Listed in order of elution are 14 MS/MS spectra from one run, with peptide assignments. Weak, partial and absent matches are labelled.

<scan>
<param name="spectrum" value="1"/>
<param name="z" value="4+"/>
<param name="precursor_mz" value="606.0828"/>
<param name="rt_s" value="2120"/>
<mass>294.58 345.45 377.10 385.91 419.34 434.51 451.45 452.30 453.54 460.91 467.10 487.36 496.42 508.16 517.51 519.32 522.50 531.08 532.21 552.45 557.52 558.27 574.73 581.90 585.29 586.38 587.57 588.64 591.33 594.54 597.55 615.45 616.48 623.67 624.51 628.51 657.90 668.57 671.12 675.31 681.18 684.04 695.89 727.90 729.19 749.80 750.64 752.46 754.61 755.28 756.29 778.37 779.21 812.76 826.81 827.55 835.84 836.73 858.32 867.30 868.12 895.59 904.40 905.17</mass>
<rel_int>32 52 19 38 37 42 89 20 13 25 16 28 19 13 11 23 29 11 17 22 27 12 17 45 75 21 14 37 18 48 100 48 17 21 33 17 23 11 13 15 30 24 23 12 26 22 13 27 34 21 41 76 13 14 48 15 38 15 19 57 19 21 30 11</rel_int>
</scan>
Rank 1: (tmtpro)-NPVHN(deam)GHALLMQDTHK(tmtpro)
Estimated confidence: 80%
Fragment matches:
y3^2: 345.45
b1: 419.34
b5^2: 434.51
y1: 451.45
y1 iso1: 452.30
y2: 588.64
b3: 615.45
b3 iso1: 616.48
b9^2: 623.67
y9^2: 681.18
y10^2: 749.80
b4: 752.46
y11^2: 778.37
y12^2: 835.84
b13^2: 867.30
y13^2: 904.40

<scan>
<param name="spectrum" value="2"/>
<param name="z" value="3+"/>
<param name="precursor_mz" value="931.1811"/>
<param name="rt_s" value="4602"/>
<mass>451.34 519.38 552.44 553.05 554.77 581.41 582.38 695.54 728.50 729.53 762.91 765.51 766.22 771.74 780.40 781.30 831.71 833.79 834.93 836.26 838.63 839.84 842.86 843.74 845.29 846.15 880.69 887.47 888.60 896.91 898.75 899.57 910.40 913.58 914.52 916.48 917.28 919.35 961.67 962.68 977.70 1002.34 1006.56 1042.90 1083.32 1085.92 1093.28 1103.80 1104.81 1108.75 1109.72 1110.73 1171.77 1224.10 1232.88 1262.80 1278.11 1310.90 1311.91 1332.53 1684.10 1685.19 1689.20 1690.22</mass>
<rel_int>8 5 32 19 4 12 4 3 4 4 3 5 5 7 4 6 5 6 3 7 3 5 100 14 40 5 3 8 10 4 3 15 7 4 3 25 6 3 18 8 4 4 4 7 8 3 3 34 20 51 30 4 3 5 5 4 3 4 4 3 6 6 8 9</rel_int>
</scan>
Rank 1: K(tmtpro)DGADAVFPGPSLEPPAGSSGVK(tmtpro)
Estimated confidence: 90%
Fragment matches:
y1: 451.34
y9^2: 552.44
y13^2: 765.51
y6: 838.63
y15^2: 842.86
b14^2: 845.29
y16^2: 916.48
b7: 961.67
b7 iso1: 962.68
b17^2: 977.70
b20^2: 1093.28
y9: 1103.80
y9 iso1: 1104.81
b8: 1108.75
b8 iso1: 1109.72
y10: 1232.88
b10: 1262.80
y15: 1684.10
y15 iso1: 1685.19
b14: 1689.20
b14 iso1: 1690.22

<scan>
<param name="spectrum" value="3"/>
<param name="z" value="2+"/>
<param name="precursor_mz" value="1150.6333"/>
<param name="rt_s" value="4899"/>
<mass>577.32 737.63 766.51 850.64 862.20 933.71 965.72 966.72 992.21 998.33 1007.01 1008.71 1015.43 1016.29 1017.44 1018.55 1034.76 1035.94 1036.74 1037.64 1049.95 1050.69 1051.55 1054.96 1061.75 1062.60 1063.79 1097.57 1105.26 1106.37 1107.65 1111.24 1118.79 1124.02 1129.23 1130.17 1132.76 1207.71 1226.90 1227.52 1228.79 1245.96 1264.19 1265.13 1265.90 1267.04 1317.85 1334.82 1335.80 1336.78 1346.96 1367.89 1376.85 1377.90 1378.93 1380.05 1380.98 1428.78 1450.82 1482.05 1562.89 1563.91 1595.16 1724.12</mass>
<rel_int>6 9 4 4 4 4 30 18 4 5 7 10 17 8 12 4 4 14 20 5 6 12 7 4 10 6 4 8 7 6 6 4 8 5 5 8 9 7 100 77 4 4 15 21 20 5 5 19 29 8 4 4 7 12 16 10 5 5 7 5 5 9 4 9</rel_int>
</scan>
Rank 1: (tmtpro)-K(tmtpro)LDC(cam)IQNLEC(cam)EIR at M+1
Estimated confidence: 60%
Alternatives: (tmtpro)-K(tmtpro)LDC(cam)IQ(deam)NLEC(cam)EIR (10%); (tmtpro)-K(tmtpro)LDC(cam)IQN(deam)LEC(cam)EIR (10%)
Deamidation and a 13C precursor both add about 1 Da.
Fragment matches (best match):
y4: 577.32
b1: 737.63
b2: 850.64
y7: 933.71
b3: 965.72
b3 iso1: 966.72
y8: 1061.75
y8 iso1: 1062.60
b4-18: 1107.65
y10-17: 1317.85
y10: 1334.82
y12: 1562.89

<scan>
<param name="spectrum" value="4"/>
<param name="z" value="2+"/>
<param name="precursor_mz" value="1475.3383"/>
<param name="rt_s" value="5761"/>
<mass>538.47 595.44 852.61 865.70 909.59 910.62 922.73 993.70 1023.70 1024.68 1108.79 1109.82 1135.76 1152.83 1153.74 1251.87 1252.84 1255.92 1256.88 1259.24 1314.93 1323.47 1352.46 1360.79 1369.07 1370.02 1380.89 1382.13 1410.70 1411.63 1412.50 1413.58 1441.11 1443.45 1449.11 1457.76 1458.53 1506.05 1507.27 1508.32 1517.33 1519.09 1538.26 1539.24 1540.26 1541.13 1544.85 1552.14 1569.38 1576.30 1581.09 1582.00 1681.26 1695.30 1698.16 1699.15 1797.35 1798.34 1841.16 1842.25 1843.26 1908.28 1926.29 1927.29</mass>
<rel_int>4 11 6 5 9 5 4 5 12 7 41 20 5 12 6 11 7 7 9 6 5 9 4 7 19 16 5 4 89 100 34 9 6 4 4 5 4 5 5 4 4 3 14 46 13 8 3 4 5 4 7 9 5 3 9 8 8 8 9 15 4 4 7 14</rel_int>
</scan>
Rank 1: (tmtpro)-QK(tmtpro)GADFLVTEVENGGSLGSK(tmtpro) at M+1
Estimated confidence: 98%
Fragment matches:
y2: 538.47
y3: 595.44
y6: 852.61
b2: 865.70
y7: 909.59
y7 iso1: 910.62
b3: 922.73
b4: 993.70
y8: 1023.70
y8 iso1: 1024.68
b5: 1108.79
b5 iso1: 1109.82
y9-17: 1135.76
y9: 1152.83
y9 iso1: 1153.74
y10: 1251.87
y10 iso1: 1252.84
b6: 1255.92
b7: 1369.07
b7 iso1: 1370.02
y11: 1380.89
b9-17: 1552.14
y13: 1581.09
b10: 1698.16
b10 iso1: 1699.15
y15: 1841.16
b12-18: 1908.28
b12: 1926.29

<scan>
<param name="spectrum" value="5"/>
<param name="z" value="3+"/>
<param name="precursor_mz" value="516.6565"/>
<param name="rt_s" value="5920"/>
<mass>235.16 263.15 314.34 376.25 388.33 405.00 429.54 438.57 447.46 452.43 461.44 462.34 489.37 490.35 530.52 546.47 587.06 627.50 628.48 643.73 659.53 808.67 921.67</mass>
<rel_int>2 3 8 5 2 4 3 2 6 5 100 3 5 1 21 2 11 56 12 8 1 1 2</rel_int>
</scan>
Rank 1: DFLLK(tmtpro)PELLR
Estimated confidence: 99%
Fragment matches:
a2: 235.16
b2: 263.15
y5^2: 314.34
b3: 376.25
y8^3: 429.54
b5-18^2: 452.43
b5^2: 461.44
b4: 489.37
b4 iso1: 490.35
y6^2 or y4: 530.52
y7^2: 587.06
y5: 627.50
y5 iso1: 628.48
y8^2: 643.73
b5: 921.67

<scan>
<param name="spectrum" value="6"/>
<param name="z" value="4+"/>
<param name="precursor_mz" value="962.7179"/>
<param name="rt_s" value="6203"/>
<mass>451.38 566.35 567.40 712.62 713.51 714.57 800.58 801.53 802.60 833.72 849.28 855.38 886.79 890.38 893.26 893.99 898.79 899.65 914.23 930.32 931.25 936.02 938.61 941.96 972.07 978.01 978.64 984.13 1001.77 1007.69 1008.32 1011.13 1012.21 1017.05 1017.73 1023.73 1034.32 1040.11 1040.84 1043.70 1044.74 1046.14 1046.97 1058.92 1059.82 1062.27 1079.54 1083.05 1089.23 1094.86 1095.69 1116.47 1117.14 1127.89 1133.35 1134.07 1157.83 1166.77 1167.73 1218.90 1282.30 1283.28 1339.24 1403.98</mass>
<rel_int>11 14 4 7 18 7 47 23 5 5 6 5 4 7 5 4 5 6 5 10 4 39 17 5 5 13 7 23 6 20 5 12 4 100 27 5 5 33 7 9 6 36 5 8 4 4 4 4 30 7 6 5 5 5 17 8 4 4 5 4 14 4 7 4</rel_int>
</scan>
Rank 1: (tmtpro)-MTVAHMWFDN(deam)QIHEADTTENQSGVSFDK(tmtpro)
Estimated confidence: 55%
Alternatives: (tmtpro)-MTVAHMWFDNQ(deam)IHEADTTENQSGVSFDK(tmtpro) (30%)
These differ only in where the modification sits.
Fragment matches (best match):
y1: 451.38
y2: 566.35
y2 iso1: 567.40
y3: 713.51
y3 iso1: 714.57
y4: 800.58
y4 iso1: 801.53
y5: 899.65
b21^3: 936.02
y6-18: 938.61
b23-18^3: 978.01
b23^3: 984.13
b24^3: 1017.05
b14^2: 1023.73
y7: 1043.70
y7 iso1: 1044.74
b25^3: 1046.14
b27^3: 1133.35
b19^2: 1282.30
b20^2: 1339.24

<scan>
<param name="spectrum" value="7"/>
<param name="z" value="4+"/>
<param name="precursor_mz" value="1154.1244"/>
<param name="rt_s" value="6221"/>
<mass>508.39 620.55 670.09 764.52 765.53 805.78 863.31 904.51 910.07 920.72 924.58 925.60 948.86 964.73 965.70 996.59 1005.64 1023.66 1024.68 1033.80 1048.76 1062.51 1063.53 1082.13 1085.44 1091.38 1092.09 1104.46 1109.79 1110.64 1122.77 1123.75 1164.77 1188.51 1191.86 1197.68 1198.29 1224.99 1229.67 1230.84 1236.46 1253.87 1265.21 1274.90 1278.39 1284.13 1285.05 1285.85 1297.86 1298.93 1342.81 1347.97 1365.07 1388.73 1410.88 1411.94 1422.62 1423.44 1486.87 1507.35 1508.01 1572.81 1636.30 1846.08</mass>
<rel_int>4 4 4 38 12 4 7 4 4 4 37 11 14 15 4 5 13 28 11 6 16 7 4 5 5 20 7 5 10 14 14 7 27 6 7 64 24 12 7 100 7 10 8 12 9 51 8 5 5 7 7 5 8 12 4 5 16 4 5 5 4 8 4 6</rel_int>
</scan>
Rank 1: (tmtpro)-K(tmtpro)EPLYVGVDDDK(tmtpro)AN(deam)ATVDGLEQGYVVC(cam)PSEK(tmtpro)
Estimated confidence: 70%
Fragment matches:
b5^2: 620.55
b6^2: 670.09
y4: 764.52
y4 iso1: 765.53
b9^2: 805.78
b10^2: 863.31
b11^2: 920.72
y5: 924.58
y5 iso1: 925.60
y6-18 or b20^3: 1005.64
y6: 1023.66
y6 iso1: 1024.68
a4 or b21^3: 1048.76
b22^3: 1091.38
b23^3: 1110.64
y7: 1122.77
y7 iso1: 1123.75
b24^3: 1164.77
b25^3: 1197.68
b26^3: 1230.84
b15^2: 1265.21
b27^3: 1284.13
y9: 1342.81
b30^3: 1388.73
b18^2: 1422.62
b20^2: 1508.01

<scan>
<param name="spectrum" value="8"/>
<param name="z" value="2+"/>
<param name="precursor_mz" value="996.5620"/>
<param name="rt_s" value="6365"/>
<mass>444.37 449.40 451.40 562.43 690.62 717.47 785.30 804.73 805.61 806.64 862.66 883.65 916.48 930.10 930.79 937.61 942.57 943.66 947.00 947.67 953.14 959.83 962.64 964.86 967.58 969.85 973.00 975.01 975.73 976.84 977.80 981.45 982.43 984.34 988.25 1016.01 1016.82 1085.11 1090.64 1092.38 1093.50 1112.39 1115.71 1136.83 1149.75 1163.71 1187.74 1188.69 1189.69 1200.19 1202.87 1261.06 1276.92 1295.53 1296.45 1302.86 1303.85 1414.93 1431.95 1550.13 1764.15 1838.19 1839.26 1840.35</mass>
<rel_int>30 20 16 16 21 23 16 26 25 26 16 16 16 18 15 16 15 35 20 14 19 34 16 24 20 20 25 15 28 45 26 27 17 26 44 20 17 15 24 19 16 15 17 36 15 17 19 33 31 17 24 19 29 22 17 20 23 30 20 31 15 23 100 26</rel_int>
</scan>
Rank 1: (tmtpro)-GSIQTSVNALSADVLGR
Estimated confidence: 35%
Fragment matches:
y4: 444.37
b2: 449.40
y9^2: 451.40
b3: 562.43
b4: 690.62
y7: 717.47
y9-18: 883.65
y13: 1302.86

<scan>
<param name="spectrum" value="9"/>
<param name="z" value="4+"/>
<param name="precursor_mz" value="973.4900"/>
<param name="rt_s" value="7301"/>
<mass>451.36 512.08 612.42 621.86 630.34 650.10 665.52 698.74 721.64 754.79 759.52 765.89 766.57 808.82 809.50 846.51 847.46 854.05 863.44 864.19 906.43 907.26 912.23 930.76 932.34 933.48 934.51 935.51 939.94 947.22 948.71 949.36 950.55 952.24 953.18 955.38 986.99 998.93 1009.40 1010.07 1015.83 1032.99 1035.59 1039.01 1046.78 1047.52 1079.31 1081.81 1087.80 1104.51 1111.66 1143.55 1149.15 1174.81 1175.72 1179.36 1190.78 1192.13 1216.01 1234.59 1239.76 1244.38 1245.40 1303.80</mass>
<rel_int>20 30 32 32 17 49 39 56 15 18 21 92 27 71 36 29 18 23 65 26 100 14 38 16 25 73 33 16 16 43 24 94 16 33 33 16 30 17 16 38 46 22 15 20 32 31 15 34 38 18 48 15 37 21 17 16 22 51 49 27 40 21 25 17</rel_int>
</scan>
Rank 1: (tmtpro)-AK(tmtpro)VDEFPLC(cam)GHMVSDEYEQLSSEALEAAR at M+1
Estimated confidence: 60%
Alternatives: (tmtpro)-AK(tmtpro)VDEFPLC(cam)GHMVSDEYEQ(deam)LSSEALEAAR (15%)
Deamidation and a 13C precursor both add about 1 Da.
Fragment matches (best match):
b4^2: 512.08
y6: 630.34
b6^2: 650.10
y7: 759.52
b15^3: 765.89
y8: 846.51
y8 iso1: 847.46
b10^2 or b17^3: 863.44
b18^3: 906.43
b11^2: 932.34
y9: 933.48
y9 iso1: 934.51
y17^2: 949.36
b21^3: 1015.83
y10: 1046.78
b23^3: 1087.80
y20^2: 1111.66
b25^3: 1149.15
y11: 1174.81
y11 iso1: 1175.72
y12: 1303.80

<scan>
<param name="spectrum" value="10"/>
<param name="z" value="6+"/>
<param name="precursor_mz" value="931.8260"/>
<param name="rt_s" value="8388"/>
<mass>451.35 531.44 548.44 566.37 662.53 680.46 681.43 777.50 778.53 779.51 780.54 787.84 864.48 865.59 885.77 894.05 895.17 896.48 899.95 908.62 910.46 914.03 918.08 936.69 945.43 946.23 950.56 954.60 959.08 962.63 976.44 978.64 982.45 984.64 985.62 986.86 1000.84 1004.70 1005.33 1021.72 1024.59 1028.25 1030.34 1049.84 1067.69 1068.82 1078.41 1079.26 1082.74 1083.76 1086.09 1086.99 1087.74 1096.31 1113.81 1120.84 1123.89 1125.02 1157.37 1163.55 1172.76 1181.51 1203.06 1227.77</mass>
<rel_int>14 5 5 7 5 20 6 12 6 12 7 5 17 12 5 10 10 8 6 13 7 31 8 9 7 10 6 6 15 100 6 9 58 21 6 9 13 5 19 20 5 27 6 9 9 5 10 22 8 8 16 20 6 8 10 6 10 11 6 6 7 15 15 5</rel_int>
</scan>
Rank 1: (tmtpro)-ILMDSPEDADLFHSEEIK(tmtpro)APEK(tmtpro)EEFLAWQHDLEVNDK(tmtpro) at M+1
Estimated confidence: 85%
Fragment matches:
y1: 451.35
b2: 531.44
y2-18: 548.44
y2: 566.37
b3: 662.53
y3: 680.46
y3 iso1: 681.43
b4: 777.50
b4 iso1: 778.53
y4: 779.51
y4 iso1: 780.54
b5: 864.48
b5 iso1: 865.59
b18^3: 894.05
y5: 908.62
y18^3: 946.23
y6-17: 1004.70
y6: 1021.72
y14^2: 1024.59
b16^2: 1067.69
y20^3: 1113.81

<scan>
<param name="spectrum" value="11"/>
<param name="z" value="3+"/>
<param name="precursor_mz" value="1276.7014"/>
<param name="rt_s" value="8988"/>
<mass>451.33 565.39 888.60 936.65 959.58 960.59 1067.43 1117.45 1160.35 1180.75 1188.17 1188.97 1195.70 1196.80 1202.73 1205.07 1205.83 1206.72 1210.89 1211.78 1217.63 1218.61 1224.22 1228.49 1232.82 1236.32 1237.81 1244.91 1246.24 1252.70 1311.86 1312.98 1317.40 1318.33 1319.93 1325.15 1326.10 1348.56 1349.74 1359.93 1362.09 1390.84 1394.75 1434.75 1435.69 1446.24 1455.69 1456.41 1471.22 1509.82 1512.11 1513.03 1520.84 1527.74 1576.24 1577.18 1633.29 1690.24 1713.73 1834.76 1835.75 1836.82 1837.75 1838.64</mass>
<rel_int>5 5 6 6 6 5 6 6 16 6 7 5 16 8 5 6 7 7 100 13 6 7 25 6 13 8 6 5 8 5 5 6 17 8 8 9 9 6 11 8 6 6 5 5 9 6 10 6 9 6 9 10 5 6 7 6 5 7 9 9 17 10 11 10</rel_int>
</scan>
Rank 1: (tmtpro)-VNQELAGYTGGDVSFIK(tmtpro)EDFELQLNK(tmtpro) at M+1
Estimated confidence: 15%
Alternatives: (tmtpro)-VNQELAGYTGGDVSFIK(tmtpro)EDFELQ(deam)LNK(tmtpro) (10%)
Deamidation and a 13C precursor both add about 1 Da.
Fragment matches (best match):
y1: 451.33
y2: 565.39
b5: 888.60
y10^2: 936.65
b6: 959.58
y7: 1195.70
y7 iso1: 1196.80
a9: 1252.70
y18^2: 1325.15
b11: 1394.75
y20^2: 1434.75
b12: 1509.82

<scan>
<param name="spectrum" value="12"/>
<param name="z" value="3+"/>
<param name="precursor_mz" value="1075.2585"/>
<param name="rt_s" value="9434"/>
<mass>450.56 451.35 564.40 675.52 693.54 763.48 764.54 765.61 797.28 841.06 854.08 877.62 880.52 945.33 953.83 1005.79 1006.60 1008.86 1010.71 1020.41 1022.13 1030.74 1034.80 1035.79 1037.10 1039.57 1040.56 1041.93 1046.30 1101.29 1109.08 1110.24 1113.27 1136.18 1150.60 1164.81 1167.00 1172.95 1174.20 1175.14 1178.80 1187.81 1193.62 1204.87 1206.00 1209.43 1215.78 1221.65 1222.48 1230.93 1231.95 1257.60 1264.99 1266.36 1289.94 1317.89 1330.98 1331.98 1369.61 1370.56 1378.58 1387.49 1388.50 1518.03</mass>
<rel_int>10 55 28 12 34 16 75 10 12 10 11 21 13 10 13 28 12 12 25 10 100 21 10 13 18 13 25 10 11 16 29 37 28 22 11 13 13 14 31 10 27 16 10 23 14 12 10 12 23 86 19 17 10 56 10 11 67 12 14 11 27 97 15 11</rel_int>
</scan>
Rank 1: K(tmtpro)LEGDSTDLSDQIAELQAQIAELK(tmtpro)
Estimated confidence: 80%
Alternatives: (tmtpro)-KLEGDSTDLSDQIAELQAQIAELK(tmtpro) (15%)
These differ only in where the modification sits.
Fragment matches (best match):
y1: 451.35
y2: 564.40
b3: 675.52
y3: 693.54
y4: 764.54
y4 iso1: 765.61
b13^2: 854.08
y5: 877.62
y6: 1005.79
y6 iso1: 1006.60
b16^2: 1010.71
b18-18^2: 1101.29
b18^2: 1110.24
b8: 1150.60
b19^2: 1174.20
y8: 1204.87
y8 iso1: 1206.00
b20-18^2: 1221.65
b20^2: 1230.93
b21^2: 1266.36
y9: 1317.89
b22^2: 1330.98
b23^2: 1387.49
y11: 1518.03

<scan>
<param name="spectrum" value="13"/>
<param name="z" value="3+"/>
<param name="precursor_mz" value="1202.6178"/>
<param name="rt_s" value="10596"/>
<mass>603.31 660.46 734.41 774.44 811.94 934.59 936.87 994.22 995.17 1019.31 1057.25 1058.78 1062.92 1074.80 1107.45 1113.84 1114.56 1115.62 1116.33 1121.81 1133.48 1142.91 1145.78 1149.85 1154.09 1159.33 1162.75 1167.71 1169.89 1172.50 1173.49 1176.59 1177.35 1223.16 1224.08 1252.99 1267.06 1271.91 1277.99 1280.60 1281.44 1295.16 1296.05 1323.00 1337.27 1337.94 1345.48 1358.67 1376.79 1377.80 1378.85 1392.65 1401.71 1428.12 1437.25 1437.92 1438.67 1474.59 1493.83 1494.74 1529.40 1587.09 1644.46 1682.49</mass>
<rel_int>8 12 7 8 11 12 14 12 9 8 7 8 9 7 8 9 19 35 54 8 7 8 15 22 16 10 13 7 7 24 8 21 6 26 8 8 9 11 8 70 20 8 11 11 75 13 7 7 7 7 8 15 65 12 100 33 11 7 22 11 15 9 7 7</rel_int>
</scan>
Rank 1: TAFDDAIAELDTLNEDSYK(tmtpro)DSTLIMQLLR
Estimated confidence: 90%
Fragment matches:
b6-18: 603.31
y5: 660.46
b7: 734.41
y11^2: 811.94
b9: 934.59
y13^2: 936.87
y14^2: 994.22
y15^2: 1058.78
y9: 1074.80
y16^2: 1115.62
b11: 1162.75
y17^2: 1172.50
b20^2: 1267.06
y19^2: 1280.60
b13-18: 1358.67
b13: 1376.79
b13 iso1: 1377.80
y21^2: 1401.71
y22-18^2: 1428.12
y22^2: 1437.25

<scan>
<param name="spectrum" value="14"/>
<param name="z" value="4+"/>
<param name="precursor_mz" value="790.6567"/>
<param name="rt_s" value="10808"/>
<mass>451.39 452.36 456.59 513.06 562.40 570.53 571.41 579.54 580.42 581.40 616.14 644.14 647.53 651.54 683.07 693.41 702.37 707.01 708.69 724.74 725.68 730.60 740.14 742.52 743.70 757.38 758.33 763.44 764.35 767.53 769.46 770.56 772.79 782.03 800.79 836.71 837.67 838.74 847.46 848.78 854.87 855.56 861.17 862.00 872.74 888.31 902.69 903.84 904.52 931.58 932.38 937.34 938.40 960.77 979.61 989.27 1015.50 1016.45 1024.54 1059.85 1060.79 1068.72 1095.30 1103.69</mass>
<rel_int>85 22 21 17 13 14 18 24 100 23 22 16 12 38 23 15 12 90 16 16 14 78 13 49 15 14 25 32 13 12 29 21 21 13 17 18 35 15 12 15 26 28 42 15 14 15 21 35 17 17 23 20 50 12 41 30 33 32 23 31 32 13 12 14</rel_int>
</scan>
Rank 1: (tmtpro)-LC(cam)YVALDFEQEMATAASSSSLEK(tmtpro) at M+1
Estimated confidence: 50%
Alternatives: (tmtpro)-LC(cam)YVALDFEQ(deam)EMATAASSSSLEK(tmtpro) (15%)
Deamidation and a 13C precursor both add about 1 Da.
Fragment matches (best match):
y1: 451.39
y1 iso1: 452.36
y2-18: 562.40
y2: 580.42
y2 iso1: 581.40
y3: 693.41
y14^2: 872.74
b12^2: 902.69
b13^2: 938.40
b14-18^2: 979.61
b16^2: 1059.85

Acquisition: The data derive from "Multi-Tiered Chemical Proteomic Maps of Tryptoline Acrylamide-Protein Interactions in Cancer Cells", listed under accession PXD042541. Taxonomy: Homo sapiens. Recorded for this sample: strain: Ramos; material: cells. Digested with trypsin. Peptide fragmentation: CID. Fragment m/z values are accurate only to about 0.5.